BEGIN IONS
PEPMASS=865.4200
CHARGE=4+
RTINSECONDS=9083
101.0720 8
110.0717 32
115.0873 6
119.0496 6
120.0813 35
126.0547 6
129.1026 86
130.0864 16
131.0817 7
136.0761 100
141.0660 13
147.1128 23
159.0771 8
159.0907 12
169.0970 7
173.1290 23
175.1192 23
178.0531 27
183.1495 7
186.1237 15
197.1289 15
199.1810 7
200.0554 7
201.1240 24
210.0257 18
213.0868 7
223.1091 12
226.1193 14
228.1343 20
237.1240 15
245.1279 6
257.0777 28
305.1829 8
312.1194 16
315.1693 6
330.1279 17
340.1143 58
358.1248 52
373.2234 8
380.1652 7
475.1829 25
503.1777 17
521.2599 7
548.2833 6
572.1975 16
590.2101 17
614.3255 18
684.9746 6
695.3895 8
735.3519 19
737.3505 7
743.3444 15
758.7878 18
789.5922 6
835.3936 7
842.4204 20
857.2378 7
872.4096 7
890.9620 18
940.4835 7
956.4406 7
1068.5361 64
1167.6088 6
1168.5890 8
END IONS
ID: EAGTYSLN(+0.98)VTYGGHQVPGSPFKVPVHDVTDASK (unlikely); alternatively EAGTYSLNVTYGGHQVPGSPFKVPVHDVTDASK via the M+1 peak (unlikely); alternatively EAGTYSLNVTYGGHQ(+0.98)VPGSPFKVPVHDVTDASK (unlikely)
Assignments under the best match: y1 +K = 147.11, y3 +AS = 305.18, y5 +TD = 521.26, y7 +DV = 735.35, y8 +H = 872.41, y10 +PV = 1068.54, y11 +V = 1167.61, y17++ = 890.96, y18++ +V = 940.48, y1-H2O = 129.10, y1-NH3 = 130.09, PFK internal = 373.22, GGHQ internal = 380.17, PVHDV internal = 548.28, PGSPFK internal = 614.33, imm Q = 101.07, imm H = 110.07, imm F = 120.08, imm Y = 136.08

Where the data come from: The sample was sourced from Homo sapiens. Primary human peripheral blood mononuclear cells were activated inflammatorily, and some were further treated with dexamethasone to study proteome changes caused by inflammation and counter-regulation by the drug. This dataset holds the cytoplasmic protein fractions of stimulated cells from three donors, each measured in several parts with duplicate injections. Sample conditions: material: peripheral blood mononuclear cells; treatment: inflammatory stimulation; extract: cytoplasmic protein fraction; method: Q Exactive, shotgun LC-MS/MS. Fragmentation: HCD.